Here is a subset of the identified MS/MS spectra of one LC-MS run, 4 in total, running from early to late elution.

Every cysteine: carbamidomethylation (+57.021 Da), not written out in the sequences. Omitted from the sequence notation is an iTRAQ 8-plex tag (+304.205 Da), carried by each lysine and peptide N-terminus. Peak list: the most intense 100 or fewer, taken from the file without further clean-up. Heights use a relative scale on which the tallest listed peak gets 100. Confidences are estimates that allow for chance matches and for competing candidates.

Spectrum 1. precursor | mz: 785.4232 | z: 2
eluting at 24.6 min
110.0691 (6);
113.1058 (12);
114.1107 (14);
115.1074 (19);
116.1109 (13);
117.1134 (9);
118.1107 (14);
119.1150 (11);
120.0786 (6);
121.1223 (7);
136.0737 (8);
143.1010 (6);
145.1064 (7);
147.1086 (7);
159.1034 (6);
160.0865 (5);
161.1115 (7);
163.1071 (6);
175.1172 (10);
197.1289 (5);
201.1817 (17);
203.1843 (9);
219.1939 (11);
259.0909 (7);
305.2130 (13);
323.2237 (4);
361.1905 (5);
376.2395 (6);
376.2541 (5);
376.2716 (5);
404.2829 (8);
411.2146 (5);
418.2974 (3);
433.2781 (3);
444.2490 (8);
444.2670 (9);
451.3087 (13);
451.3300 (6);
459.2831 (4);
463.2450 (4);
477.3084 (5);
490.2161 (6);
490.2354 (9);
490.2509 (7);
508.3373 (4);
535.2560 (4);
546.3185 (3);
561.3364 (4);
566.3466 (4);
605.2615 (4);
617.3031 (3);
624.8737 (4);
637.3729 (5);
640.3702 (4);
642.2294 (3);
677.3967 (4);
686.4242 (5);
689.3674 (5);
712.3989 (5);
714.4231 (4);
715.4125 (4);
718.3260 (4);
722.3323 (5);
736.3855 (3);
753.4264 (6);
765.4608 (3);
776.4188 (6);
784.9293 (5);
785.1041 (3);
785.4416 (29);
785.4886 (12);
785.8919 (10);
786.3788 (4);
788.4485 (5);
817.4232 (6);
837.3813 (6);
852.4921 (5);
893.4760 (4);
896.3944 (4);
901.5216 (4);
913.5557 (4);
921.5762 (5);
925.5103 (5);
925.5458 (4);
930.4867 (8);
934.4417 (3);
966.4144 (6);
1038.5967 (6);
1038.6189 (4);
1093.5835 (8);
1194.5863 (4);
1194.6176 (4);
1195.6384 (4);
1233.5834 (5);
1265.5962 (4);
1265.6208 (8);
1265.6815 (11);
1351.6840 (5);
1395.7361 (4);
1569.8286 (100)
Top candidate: ATYLVLDEADR
Assignment confidence: 0.90
Other candidates: none found
Monoisotopic mass: 1568.8353 Da
Observed mass: 1568.832 Da
Order taken from the database: T2-Y3, L4-V5, E8-D10
Fragment matches:
y1	175.1172
y4	490.2161
y5	605.2615
y6	718.3260
y8	930.4867
y10	1194.5863
b1	376.2541
b3	640.3702
b10	1395.7361
b2-H2O	459.2831
prec-H2O^2	776.4188
prec	1569.8286
imm Y	136.0737
whole tag	305.2130
reporter	113.1058
reporter	114.1107
reporter	115.1074
reporter	116.1109
reporter	117.1134
reporter	118.1107
reporter	119.1150
reporter	121.1223

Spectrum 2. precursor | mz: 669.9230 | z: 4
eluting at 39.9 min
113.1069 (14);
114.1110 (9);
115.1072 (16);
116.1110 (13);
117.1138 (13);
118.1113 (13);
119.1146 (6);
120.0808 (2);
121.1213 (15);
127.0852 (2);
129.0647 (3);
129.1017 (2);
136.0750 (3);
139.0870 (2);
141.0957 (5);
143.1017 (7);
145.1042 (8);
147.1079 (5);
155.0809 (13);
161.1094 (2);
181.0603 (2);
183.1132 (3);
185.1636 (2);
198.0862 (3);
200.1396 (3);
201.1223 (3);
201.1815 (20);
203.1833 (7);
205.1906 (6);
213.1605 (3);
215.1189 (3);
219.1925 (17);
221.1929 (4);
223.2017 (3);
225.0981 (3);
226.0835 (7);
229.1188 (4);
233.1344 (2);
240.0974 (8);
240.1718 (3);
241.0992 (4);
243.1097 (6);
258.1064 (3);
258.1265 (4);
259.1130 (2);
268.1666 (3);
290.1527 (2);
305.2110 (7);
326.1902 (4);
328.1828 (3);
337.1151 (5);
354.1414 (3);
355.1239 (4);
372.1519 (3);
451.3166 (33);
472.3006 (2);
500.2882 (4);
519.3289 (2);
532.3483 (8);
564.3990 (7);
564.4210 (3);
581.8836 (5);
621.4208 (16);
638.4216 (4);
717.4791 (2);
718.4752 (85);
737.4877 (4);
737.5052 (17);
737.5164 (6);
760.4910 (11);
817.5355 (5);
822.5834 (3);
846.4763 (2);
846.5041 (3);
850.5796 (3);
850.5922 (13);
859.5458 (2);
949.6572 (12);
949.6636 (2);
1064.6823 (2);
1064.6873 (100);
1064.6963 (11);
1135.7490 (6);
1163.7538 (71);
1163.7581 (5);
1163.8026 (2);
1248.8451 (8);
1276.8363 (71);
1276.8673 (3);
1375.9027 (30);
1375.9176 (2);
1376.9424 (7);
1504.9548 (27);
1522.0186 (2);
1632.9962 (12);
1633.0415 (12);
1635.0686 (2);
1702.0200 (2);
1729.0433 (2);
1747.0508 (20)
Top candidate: KIVDVLVEQNIVPGIK
Assignment confidence: 0.99
Other candidates: none found
Monoisotopic mass: 2675.6718 Da
Observed mass: 2675.663 Da
Order taken from the database: none
Fragment matches:
y1	451.3166
y2	564.3990
y3	621.4208
y4	718.4752
y5	817.5355
b1	737.5164
b2	850.5922
b3	949.6636
b4	1064.6963
b5	1163.7581
b6	1276.8363
b7	1375.9176
b8	1504.9548
b9	1632.9962
b10	1747.0508
b10-H2O	1729.0433
a6	1248.8451
internal PGI	268.1666
internal IVD	328.1828
internal EQN-H2O	354.1414
internal EQN	372.1519
whole tag	305.2110
reporter	113.1069
reporter	114.1110
reporter	115.1072
reporter	116.1110
reporter	117.1138
reporter	118.1113
reporter	119.1146
reporter	121.1213

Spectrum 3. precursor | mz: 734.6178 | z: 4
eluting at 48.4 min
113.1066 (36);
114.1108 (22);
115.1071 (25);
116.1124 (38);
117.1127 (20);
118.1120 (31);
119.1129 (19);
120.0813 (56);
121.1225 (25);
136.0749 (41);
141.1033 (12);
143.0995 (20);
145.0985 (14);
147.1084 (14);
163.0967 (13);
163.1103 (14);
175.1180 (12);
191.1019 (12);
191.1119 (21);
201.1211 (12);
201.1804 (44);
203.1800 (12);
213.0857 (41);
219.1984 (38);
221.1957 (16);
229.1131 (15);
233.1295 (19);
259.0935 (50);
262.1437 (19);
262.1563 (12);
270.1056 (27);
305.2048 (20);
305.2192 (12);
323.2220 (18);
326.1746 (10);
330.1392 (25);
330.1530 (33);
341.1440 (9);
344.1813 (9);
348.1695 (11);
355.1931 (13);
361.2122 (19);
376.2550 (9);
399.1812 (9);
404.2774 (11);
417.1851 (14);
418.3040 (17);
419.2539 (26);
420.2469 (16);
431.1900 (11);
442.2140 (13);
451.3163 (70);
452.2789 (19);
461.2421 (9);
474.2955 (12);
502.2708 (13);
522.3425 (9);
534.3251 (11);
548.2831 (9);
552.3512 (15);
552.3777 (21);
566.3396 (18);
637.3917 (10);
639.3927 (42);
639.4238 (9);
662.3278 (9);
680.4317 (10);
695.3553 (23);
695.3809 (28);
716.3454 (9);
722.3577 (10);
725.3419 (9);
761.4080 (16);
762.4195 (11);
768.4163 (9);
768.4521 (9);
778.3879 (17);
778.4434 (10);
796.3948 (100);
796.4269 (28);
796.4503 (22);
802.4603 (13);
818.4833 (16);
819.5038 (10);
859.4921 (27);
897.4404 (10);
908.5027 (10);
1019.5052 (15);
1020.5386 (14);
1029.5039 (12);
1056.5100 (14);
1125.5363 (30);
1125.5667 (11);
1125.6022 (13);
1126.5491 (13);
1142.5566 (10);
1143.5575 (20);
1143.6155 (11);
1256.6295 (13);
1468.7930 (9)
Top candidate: FGGETPYSIMFGPDICGYSTK
Assignment confidence: 0.99
Other candidates: none found
Monoisotopic mass: 2934.4393 Da
Observed mass: 2934.442 Da
Order taken from the database: G2-E4, P6-Y7, M10-I15, S19-T20
Fragment matches:
y1	451.3163
y3	639.3927
y4	802.4603
y5	859.4921
y6	1019.5052
b1	452.2789
b4	695.3553
b5	796.4269
b7	1056.5100
b8	1143.5575
b9	1256.6295
b5-H2O	778.3879
b8-H2O	1125.5667
a5	768.4163
internal GPD	270.1056
imm Y	136.0749
reporter	113.1066
reporter	114.1108
reporter	115.1071
reporter	116.1124
reporter	117.1127
reporter	118.1120
reporter	119.1129
reporter	121.1225

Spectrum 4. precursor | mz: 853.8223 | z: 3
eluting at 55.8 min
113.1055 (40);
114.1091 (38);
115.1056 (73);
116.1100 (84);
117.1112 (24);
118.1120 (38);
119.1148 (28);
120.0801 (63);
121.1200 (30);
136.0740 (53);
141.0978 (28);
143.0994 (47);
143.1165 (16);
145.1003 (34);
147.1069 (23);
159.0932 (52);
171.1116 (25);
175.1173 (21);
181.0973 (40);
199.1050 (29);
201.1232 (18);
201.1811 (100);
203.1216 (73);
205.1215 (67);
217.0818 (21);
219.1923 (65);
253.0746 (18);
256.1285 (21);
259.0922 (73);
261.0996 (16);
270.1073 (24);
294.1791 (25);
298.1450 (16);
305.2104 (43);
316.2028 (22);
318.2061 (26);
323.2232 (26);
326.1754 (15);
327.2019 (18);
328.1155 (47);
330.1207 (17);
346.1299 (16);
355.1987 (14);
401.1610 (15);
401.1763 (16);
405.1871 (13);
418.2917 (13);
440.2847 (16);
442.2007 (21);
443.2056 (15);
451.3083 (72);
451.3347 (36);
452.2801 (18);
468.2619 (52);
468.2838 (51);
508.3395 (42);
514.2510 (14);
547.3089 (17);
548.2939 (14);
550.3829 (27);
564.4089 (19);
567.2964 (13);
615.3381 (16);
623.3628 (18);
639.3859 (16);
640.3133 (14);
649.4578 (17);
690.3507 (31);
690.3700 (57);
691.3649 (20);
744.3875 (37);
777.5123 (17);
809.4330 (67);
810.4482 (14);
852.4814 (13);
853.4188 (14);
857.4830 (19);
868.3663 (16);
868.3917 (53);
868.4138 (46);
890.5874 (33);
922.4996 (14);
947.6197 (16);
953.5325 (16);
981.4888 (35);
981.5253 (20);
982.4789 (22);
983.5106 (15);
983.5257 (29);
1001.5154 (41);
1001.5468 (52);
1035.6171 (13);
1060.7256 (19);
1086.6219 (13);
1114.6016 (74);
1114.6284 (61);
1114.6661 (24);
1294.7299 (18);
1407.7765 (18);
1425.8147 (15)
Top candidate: YFELSGLPTLVIIGEDGK
Assignment confidence: 0.99
Other candidates: none found
Monoisotopic mass: 2558.4457 Da
Protein match: protein-disulfide reductase (Ahy_A03g011098, A0A445DPK4)
Protein's organism: Arachis hypogaea
Observed mass: 2558.445 Da
Order taken from the database: S5-G6, P8-L10, G14-E15, G17-K18
Fragment matches:
y2	508.3395
y3	623.3628
y5	809.4330
y6	922.4996
y7	1035.6171
b1	468.2838
b2	615.3381
b3	744.3875
b4	857.4830
b6	1001.5154
b7	1114.6016
b10	1425.8147
b6-H2O	983.5106
b10-H2O	1407.7765
a1	440.2847
imm Y	136.0740
whole tag	305.2104
reporter	113.1055
reporter	114.1091
reporter	115.1056
reporter	116.1100
reporter	117.1112
reporter	118.1120
reporter	119.1148
reporter	121.1200

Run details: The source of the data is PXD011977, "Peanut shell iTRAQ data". Sample source (organism): Arachis hypogaea. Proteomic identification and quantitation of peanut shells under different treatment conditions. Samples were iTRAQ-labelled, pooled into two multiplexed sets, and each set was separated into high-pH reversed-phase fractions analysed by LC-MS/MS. Sample conditions: run type: fraction series; material: shell; extract: high-pH reversed-phase peptide fraction; itraq channels: mixed treatment conditions. enzyme=trypsin. Data were collected on TripleTOF 5600.